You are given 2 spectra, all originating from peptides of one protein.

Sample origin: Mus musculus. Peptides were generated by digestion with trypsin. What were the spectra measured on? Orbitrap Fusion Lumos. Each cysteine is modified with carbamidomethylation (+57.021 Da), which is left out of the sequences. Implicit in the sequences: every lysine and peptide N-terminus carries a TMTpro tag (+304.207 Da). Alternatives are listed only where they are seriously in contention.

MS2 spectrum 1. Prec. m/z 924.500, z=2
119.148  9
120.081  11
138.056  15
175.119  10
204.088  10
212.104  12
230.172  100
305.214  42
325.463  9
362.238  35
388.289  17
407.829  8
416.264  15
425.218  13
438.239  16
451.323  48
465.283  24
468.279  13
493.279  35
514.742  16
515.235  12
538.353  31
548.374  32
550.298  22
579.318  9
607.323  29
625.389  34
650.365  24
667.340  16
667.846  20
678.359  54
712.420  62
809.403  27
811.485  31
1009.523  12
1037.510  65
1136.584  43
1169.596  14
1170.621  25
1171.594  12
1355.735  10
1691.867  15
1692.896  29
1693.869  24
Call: GMGGAMDLVSSSK (confidence 0.99)
Marked peaks: y1 451.323, y2 538.353, y3 625.389, y4 712.420, y5 811.485, y11 1355.735, b1 362.238, b2 493.279, b3 550.298, b4 607.323, b5 678.359, b6 809.403, b8 1037.510, b9 1136.584, a2 465.283, a5 650.365, a8 1009.523, tag ion 305.214

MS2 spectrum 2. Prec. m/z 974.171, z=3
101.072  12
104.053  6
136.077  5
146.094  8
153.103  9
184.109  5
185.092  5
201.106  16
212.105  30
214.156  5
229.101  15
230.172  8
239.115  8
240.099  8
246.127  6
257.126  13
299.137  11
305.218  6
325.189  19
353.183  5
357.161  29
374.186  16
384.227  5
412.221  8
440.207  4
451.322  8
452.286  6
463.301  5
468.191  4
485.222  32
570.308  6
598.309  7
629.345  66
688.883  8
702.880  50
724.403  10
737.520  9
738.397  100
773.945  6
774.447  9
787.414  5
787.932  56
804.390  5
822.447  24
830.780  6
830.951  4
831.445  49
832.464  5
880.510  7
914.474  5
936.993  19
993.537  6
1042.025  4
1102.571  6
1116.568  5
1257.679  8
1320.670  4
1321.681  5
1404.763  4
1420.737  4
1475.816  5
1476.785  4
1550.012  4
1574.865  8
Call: KSTGCDFAVSPNLMPMQQIST (confidence 0.99)
Marked peaks: y7 804.390, b1 737.520, b3²⁺ 463.301, b6 1257.679, b6²⁺ 629.345, b7 1404.763, b7²⁺ 702.880, b8²⁺ 738.397, b9 1574.865, b9²⁺ 787.932, b10²⁺ 831.445, b12²⁺ 936.993, b13²⁺ 993.537, b10-H2O²⁺ 822.447, int. PN-CO 184.109, int. SP 185.092, int. MP-CO 201.106, int. PN 212.105, int. MP 229.101, int. QQ 257.126, int. SPN 299.137, int. PNL 325.189, int. PMQ 357.161, int. SPNL 412.221, int. PMQQ 485.222, immonium Q 101.072, immonium M 104.053, tag ion 305.218

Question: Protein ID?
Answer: Succinyl-CoA:3-ketoacid coenzyme A transferase 1, mitochondrial (Oxct1, Q9D0K2).

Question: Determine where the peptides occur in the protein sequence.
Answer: GMGGAMDLVSSSK (422-434), KSTGCDFAVSPNLMPMQQIST (500-520).

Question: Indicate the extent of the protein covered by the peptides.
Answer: 7% of the sequence (34 out of 520 residues).